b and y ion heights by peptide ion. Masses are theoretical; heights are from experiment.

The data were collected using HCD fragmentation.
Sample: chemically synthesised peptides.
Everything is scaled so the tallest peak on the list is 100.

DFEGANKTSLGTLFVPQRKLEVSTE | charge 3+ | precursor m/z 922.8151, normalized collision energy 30
1481.727: 5 b14, 1432.779: 5 y12, 1334.659: 10 b13, 1285.711: 14 y11, 1252.671: 7 y23++,
1221.575: 14 b12, 1216.153: 10 b22++, 1188.150: 17 y22++, 1186.643: 100 y10, 1166.618: 12 b21++,
1159.639: 7 y21++, 1124.121: 14 y20++, 1120.527: 7 b11, 1102.097: 5 b20++, 1067.099: 12 y19++,
1063.505: 10 b10, 1045.555: 7 b19++, 1003.052: 29 y18++, 952.528: 10 y17++, 950.421: 10 b9,
909.012: 5 y16++, 863.389: 5 b8, 790.901: 7 b15++, 773.435: 7 y13++, 741.367: 12 b14++,
716.893: 10 y12++, 667.833: 14 b13++, 643.359: 12 y11++, 634.247: 5 b6, 611.291: 26 b12++,
593.825: 38 y10++, 532.256: 5 b10++, 520.204: 12 b5, 449.167: 12 b4, 435.209: 5 y4,
432.198: 5 b8++, 392.145: 19 b3, 336.140: 14 y3, 263.103: 40 b2, 249.108: 29 y2,
148.060: 17 y1

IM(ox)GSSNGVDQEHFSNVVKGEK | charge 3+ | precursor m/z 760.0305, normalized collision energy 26
1144.611: 3 y10, 1083.000: 10 y20++, 1009.482: 100 y19++, 1007.552: 4 y9, 980.972: 11 y18++,
937.456: 17 y17++, 893.940: 8 y16++, 877.372: 2 b9, 860.484: 5 y8, 836.918: 10 y15++,
808.407: 2 y14++, 758.873: 9 y13++, 636.270: 2 b12++, 572.809: 2 y10++, 560.340: 2 y5,
461.272: 3 y4, 405.180: 3 b4, 333.177: 9 y3, 318.148: 4 b3, 261.127: 14 b2,
147.113: 4 y1

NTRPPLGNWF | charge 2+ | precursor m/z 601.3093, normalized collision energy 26
1087.568: 1 y9, 1036.532: 19 b9, 986.521: 12 y8, 850.453: 100 b8, 830.420: 30 y7,
736.410: 12 b7, 733.367: 1 y6, 679.389: 20 b6, 523.230: 2 y4, 518.770: 42 b9++,
469.252: 1 b4, 425.730: 8 b8++, 372.199: 40 b3, 352.166: 20 y2, 216.098: 6 b2,
166.086: 36 y1

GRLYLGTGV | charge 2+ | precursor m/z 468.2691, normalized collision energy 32
818.452: 59 b8, 761.430: 48 b7, 660.383: 66 b6, 603.361: 59 b5, 490.277: 48 b4,
446.261: 2 y5, 333.177: 3 y4, 327.214: 7 b3, 302.184: 2 b5++, 276.155: 11 y3,
214.130: 11 b2, 175.108: 100 y2, 118.086: 51 y1

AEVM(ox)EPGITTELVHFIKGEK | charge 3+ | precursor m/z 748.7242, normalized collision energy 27
1401.774: 4 y12, 1300.726: 3 y11, 1199.678: 3 y10, 1070.636: 3 y9, 1022.543: 14 y18++,
973.009: 26 y17++, 957.552: 4 y8, 899.491: 20 y16++, 858.483: 6 y7, 834.970: 100 y15++,
786.443: 2 y14++, 757.932: 2 y13++, 701.390: 6 y12++, 576.233: 5 b5, 574.356: 2 y5,
461.272: 3 y4, 447.191: 7 b4, 333.177: 7 y3, 300.155: 9 b3, 201.087: 25 b2,
147.113: 2 y1

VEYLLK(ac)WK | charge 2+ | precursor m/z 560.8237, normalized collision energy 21
1021.572: 13 y7, 974.535: 3 b7, 892.529: 100 y6, 788.455: 6 b6, 729.466: 27 y5,
618.350: 8 b5, 616.382: 36 y4, 511.289: 1 y7++, 505.266: 11 b4, 503.298: 28 y3,
446.768: 20 y6++, 392.182: 24 b3, 333.192: 14 y2, 229.118: 74 b2, 147.113: 4 y1

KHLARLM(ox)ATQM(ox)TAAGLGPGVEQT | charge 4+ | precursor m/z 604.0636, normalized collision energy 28
1083.562: 3 b21++, 969.506: 26 b19++, 928.473: 9 y10, 892.469: 51 b17++, 863.958: 29 b16++,
857.436: 9 y9, 807.416: 100 b15++, 800.415: 5 y8, 778.905: 26 b14++, 743.387: 42 b13++,
707.868: 26 b12++, 687.331: 35 y7, 657.344: 25 b11++, 630.309: 37 y6, 595.315: 20 b17+++,
583.827: 35 b10++, 576.308: 6 b16+++, 538.613: 20 b15+++, 519.797: 3 b9++, 519.606: 11 b14+++,
495.927: 9 b13+++, 472.248: 25 b12+++, 438.565: 22 b11+++, 389.554: 3 b10+++, 377.167: 8 y3,
248.124: 17 y2, 127.087: 3 b3+++, 120.066: 29 y1

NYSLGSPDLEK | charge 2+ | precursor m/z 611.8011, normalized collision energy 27
945.489: 100 y9, 858.457: 37 y8, 745.373: 70 y7, 688.351: 11 y6, 601.319: 22 y5,
554.780: 2 y10++, 535.251: 1 b5, 389.239: 6 y3, 365.146: 15 b3, 278.114: 57 b2,
276.155: 3 y2, 147.113: 3 y1

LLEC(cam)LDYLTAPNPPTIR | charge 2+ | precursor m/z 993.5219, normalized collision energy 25
1759.868: 2 y15, 1630.826: 4 y14, 1470.795: 6 y13, 1403.688: 1 b12, 1357.711: 20 y12,
1242.684: 15 y11, 1192.592: 9 b10, 1121.555: 6 b9, 1079.621: 26 y10, 1020.507: 11 b8,
966.537: 58 y9, 907.423: 16 b7, 880.438: 3 y15++, 865.489: 45 y8, 794.452: 100 y7,
744.360: 10 b6, 697.399: 3 y6, 629.333: 4 b5, 583.356: 36 y5, 516.249: 7 b4,
486.303: 5 y4, 389.251: 1 y3, 356.218: 4 b3, 288.203: 2 y2, 227.175: 7 b2,
175.119: 5 y1

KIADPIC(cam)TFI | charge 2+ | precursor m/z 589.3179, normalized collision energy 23
1046.534: 56 b9, 899.466: 100 b8, 865.412: 12 y7, 798.418: 41 b7, 750.385: 34 y6,
638.387: 34 b6, 540.249: 17 y4, 523.771: 57 b9++, 450.236: 22 b8++, 428.250: 45 b4,
380.218: 19 y3, 313.223: 9 b3, 279.170: 54 y2, 242.186: 9 b2, 132.102: 31 y1

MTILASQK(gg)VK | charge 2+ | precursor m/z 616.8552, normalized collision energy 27
1101.663: 10 y9, 1000.615: 31 y8, 987.529: 6 b8, 887.531: 85 y7, 774.447: 100 y6,
703.410: 54 y5, 551.335: 6 y9++, 530.301: 4 b5, 500.811: 12 y8++, 488.319: 5 y3,
459.264: 10 b4, 444.269: 4 y7++, 346.180: 21 b3, 246.181: 9 y2, 233.095: 25 b2,
147.113: 27 y1